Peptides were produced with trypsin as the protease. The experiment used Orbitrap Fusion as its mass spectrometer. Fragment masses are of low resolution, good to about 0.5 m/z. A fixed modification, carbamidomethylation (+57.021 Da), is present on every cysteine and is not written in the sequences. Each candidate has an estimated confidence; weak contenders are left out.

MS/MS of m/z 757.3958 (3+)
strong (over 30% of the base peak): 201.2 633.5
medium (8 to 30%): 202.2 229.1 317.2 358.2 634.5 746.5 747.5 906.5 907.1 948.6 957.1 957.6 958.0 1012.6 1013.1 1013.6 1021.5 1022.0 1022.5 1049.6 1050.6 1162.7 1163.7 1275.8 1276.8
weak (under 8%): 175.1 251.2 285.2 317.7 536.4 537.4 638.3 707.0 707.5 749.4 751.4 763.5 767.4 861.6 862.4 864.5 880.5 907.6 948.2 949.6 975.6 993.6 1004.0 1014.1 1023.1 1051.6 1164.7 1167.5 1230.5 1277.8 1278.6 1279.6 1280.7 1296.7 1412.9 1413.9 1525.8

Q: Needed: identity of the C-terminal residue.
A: The residue is arginine (R).

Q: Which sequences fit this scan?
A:
1. DIETGNDLHLLTSDIPFTLR (99%)

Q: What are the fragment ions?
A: 175.1 (y(1)) | 201.2 (a(2)) | 229.1 (b(2)) | 317.2 (y(5)^2) | 358.2 (b(3)) | 536.4 (y(4)) | 633.5 (y(5)) | 634.5 (y(5) 13C) | 707.0 (y(12)^2) | 746.5 (y(6)) | 747.5 (y(6) 13C) | 861.6 (y(7)) | 906.5 (y(16)^2) | 948.2 (y(17)-H2O^2) | 948.6 (y(8)) | 949.6 (y(8) 13C) | 957.1 (y(17)^2) | 1012.6 (y(18)-H2O^2) | 1021.5 (y(18)^2) | 1049.6 (y(9)) | 1050.6 (y(9) 13C) | 1162.7 (y(10)) | 1163.7 (y(10) 13C) | 1275.8 (y(11)) | 1276.8 (y(11) 13C) | 1412.9 (y(12)) | 1413.9 (y(12) 13C)

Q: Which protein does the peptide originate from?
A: Small ribosomal subunit protein uS13 (rps13, A9A437), residues 89 to 108.